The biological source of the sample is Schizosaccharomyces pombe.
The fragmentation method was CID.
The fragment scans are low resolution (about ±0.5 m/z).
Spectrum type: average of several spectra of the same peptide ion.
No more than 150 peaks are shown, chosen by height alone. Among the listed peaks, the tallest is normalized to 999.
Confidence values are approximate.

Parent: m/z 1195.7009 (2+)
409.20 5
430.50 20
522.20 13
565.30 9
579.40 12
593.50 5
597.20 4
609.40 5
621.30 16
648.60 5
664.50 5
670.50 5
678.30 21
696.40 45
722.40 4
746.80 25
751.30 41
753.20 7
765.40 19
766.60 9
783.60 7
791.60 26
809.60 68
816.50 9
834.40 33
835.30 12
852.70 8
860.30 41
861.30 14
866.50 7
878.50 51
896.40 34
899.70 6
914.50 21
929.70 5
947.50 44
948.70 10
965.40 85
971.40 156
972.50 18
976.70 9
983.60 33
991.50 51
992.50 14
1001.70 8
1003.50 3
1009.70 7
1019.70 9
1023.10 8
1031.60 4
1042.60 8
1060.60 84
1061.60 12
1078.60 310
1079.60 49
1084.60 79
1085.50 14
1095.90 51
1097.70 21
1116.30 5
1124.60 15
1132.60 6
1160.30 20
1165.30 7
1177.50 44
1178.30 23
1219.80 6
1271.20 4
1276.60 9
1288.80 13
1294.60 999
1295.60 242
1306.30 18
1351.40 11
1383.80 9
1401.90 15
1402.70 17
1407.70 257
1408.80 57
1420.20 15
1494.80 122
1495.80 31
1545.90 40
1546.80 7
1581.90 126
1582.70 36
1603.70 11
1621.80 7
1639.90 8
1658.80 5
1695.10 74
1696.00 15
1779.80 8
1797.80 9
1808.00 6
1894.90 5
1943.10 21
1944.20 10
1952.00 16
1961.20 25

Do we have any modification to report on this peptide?
Modifications to report: none.

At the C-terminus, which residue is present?
Lysine, i.e. K.

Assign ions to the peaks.
b7-H2O (678.30), b7 (696.40), y7 (751.30), b8 (809.60), b9-H2O (878.50), y8 (914.50), b10-H2O (965.40), y9 (971.40), y9 13C (972.50), b10 (983.60), b11-H2O (1078.60), b11-H2O 13C (1079.60), y10 (1084.60), y10 13C (1085.50), y12 (1294.60), y12 13C (1295.60), y13 (1407.70), y13 13C (1408.80), y14 (1494.80), y14 13C (1495.80), y15 (1581.90), b19-H2O (1943.10), b19-H2O 13C (1944.20), b19 (1961.20)

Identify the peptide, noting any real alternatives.
ILLVGSLLSSLPIIGYSAYSPVK (0.99)

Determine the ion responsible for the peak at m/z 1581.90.
m/z 1581.90 is labelled y15, which refers to the last 15 residues (SSLPIIGYSAYSPVK), charge 1+.

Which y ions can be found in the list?
y7, y8, y9, y10, y12, y13, y14 and y15.

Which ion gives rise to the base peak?
You are looking at y12 at m/z 1294.60, which corresponds to the last 12 residues (PIIGYSAYSPVK), charge 1+.

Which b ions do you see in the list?
b7, b8, b10 and b19.